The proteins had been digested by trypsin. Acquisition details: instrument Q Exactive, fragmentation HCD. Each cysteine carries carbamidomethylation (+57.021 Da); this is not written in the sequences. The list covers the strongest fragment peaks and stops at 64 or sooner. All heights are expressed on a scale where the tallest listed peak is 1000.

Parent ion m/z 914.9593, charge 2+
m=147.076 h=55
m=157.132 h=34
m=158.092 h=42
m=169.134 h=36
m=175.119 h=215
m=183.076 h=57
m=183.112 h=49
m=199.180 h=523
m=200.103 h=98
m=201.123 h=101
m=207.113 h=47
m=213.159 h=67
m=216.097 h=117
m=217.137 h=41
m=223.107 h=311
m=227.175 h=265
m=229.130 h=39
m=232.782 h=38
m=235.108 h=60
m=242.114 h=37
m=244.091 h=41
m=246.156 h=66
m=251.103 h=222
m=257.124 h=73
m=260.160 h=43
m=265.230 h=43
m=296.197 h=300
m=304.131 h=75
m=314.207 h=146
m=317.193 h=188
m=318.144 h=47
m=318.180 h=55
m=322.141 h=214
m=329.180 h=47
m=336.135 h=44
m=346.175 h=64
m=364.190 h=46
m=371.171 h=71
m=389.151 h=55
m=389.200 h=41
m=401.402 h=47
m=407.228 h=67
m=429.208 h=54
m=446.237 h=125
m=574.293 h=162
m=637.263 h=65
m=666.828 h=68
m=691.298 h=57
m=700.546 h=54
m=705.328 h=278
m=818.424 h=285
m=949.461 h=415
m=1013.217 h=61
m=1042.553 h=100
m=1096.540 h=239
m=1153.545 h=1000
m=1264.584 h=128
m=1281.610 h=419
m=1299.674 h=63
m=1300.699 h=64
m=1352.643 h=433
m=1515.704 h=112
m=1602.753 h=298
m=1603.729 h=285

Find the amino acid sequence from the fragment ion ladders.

The precursor ion (m/z 914.9593, charge 2+) has a neutral mass of 1827.904 Da.

From the C-terminus, the y series, with water plus one proton (19.018) as its origin:
y1 175.119: +156.101 = R
y2 246.156: +71.037 = A
y3 317.193: +71.037 = A
y4 446.237: +129.044 = E
y5 574.293: +128.056 = Q
y6 705.328: +131.035 = M
y7 818.424: +113.096 = L/I
y8 949.461: +131.037 = M
y9 1096.540: +147.079 = F
y10 1153.545: +57.005 = G
y11 1281.610: +128.065 = Q
y12 1352.643: +71.033 = A
y13 1515.704: +163.061 = Y
y14 1602.753: +87.049 = S
Subtract the last y ion from the whole peptide (MH+): 226.16 = a gap consistent with L/I + L/I

The b ladder begins at 1.007 (a proton) and is read from the N-terminus:
b2 227.175: +226.168 = a gap consistent with L/I + L/I
b3 314.207: +87.032 = S

The steps fix [226.168 Da]SYAQGFMLMQEAAR, where a mass stands for residues that they leave open. Each L may be isoleucine.

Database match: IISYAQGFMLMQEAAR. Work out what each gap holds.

The gap of 226.168 is II, calculated 226.168.
Peptide mass: 1827.901 Da (calculated).

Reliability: 99%
Marked peaks:
- 175.119: y1
- 246.156: y2
- 317.193: y3
- 446.237: y4
- 574.293: y5
- 705.328: y6
- 818.424: y7
- 949.461: y8
- 1096.540: y9
- 1153.545: y10
- 1281.610: y11
- 1352.643: y12
- 1515.704: y13
- 1602.753: y14
- 227.175: b2
- 314.207: b3
- 158.092: y1-NH3
- 229.130: y2-NH3
- 429.208: y4-NH3
- 1264.584: y11-NH3
- 296.197: b3-H2O
- 199.180: a2
- 183.112: int IS-H2O
- 200.103: int AQ
- 201.123: int IS
- 207.113: int YA-CO
- 223.107: int SY-CO
- 235.108: int YA
- 251.103: int SY
- 257.124: int AQG
- 304.131: int SYA-H2O
- 322.141: int SYA
- 336.135: int GFM
- 346.175: int ISY-H2O
- 364.190: int ISY
- 389.151: int MQE